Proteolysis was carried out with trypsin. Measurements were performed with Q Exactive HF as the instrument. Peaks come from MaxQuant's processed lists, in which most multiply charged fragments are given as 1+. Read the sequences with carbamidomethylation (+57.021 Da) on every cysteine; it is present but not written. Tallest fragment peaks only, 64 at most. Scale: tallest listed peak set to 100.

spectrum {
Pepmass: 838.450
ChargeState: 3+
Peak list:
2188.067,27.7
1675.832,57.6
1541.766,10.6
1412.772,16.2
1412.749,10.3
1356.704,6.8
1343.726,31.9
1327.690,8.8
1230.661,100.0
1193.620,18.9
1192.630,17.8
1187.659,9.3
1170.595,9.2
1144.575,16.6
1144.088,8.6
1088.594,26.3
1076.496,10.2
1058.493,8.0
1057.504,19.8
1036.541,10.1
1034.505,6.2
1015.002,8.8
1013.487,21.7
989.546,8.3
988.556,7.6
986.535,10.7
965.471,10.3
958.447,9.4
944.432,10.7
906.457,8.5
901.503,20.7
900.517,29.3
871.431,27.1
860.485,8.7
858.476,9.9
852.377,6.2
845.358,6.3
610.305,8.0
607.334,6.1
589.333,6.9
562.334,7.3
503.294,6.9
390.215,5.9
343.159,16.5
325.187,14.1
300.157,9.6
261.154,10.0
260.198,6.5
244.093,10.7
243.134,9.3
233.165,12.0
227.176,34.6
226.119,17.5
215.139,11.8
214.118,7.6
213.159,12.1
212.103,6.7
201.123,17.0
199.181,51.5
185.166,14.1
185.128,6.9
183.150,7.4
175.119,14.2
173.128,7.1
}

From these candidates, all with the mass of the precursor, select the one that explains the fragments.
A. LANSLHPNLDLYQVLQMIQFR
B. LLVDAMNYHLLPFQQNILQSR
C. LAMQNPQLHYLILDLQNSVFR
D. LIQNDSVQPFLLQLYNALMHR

It's B: LLVDAMNYHLLPFQQNILQSR. In terms of matched b and y ions, the counts are 2 for A, 12 for B, 2 for C and 3 for D.

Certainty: 99%
Peak identities: y10 (1230.661); a2 (199.181); b2 (227.176); y11 (1343.726); y18 (2188.067); b9 (1057.504); y1 (175.119); y8 (986.535); y7 (858.476); b10 (1170.595); y19(2+) (1144.088); y4 (503.294); y3 (390.215)